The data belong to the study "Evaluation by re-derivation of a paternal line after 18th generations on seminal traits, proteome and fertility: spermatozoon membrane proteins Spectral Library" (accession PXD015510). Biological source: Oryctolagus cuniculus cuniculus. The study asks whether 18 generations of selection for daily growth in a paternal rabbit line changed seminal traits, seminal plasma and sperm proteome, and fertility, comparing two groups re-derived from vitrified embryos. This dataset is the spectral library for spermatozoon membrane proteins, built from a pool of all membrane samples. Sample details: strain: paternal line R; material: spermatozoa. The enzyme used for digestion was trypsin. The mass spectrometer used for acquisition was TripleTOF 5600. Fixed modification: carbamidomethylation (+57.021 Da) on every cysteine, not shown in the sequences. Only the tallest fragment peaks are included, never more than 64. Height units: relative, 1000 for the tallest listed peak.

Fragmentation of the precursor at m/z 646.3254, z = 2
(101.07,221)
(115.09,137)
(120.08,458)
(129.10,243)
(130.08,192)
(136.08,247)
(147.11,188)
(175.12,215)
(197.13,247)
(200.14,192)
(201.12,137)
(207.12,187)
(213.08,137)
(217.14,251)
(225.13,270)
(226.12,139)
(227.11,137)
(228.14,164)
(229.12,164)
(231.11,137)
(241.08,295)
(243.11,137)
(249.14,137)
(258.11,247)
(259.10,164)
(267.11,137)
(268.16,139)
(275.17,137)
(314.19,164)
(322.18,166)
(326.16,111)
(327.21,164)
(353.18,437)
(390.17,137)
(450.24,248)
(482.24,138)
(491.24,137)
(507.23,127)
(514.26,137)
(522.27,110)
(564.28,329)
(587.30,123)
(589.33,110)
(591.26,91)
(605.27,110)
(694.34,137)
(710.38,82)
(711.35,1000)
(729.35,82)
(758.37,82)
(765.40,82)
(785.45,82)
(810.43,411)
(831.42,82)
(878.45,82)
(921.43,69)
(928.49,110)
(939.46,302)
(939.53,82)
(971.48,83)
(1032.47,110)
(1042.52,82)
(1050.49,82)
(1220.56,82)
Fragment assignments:
y1 +R 175.12
y3 +QF 450.24
y4 +N 564.28
y5 +F 711.35
y6 +V 810.43
y7 +E 939.46
b2 +(pyro)-QI 225.13
b3 +Q 353.18
y5-NH3 694.34
y8-NH3 1050.49
a2 197.13
immonium Q 101.07
immonium F 120.08
Top hit: (pyro)-QIQEVFNQFR, probability 99%
Modifications: cyclisation to pyroglutamate on the N-terminus
Chemical formula: C59H86N16O17
Observed mass: 1290.636 Da
Order not shown by the fragments: Q1-I2, Q8-F9